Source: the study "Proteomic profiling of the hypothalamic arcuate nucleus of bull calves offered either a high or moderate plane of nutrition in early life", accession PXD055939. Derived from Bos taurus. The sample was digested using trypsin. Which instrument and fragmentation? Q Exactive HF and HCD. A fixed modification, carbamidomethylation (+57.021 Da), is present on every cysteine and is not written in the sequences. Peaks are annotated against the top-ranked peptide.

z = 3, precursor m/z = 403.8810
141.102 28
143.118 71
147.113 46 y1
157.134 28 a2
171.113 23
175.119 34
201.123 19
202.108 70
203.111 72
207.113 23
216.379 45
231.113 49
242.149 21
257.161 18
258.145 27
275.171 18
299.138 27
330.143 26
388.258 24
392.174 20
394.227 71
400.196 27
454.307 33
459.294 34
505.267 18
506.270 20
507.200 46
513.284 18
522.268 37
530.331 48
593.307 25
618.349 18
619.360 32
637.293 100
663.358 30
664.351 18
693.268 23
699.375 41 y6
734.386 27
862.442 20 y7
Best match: LAYYSTVQHK
Conf.: 60%
Next best: LAYYSTVHQK - 25%
The order of two neighbouring residues is in doubt.
Neutral mass: 1208.621 Da